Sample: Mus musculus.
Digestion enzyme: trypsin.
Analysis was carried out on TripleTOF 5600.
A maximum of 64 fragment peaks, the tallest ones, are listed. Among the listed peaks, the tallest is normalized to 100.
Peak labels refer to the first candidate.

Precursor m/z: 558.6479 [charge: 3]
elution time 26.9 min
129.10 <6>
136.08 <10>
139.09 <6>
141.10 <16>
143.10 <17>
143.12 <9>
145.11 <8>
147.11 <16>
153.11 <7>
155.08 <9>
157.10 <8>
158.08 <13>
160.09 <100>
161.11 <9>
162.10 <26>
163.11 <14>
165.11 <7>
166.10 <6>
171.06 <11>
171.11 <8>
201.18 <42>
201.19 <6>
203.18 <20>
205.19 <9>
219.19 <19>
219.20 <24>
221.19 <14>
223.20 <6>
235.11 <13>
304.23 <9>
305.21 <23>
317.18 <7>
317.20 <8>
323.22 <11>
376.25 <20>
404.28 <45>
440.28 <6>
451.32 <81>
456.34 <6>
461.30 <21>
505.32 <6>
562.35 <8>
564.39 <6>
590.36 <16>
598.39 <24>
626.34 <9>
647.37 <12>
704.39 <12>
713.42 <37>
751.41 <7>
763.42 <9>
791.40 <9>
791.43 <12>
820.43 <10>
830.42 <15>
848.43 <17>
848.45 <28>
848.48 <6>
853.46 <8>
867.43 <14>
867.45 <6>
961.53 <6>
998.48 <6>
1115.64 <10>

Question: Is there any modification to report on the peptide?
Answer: Yes. Modification(s): an iTRAQ 8-plex tag on the N-terminus and an iTRAQ 8-plex tag on K11.

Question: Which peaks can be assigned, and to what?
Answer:
451.32,y1 +K[+304.2054]
598.39,y2 +F
713.42,y3 +D
404.28,b1 +[+304.2054]-V
461.30,b2 +G
590.36,b3 +E
647.37,b4 +G
704.39,b5 +G
791.43,b6 +S
848.45,b7 +G
961.53,b8 +I
830.42,b7-18
562.35,a3
305.21,cleaved tag

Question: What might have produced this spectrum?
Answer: [+304.2054]-VGEGGSGIDFK[+304.2054] [99%]

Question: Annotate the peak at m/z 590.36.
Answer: What appears at m/z 590.36 is b3, namely the first 3 residues (VGE), charge 1+.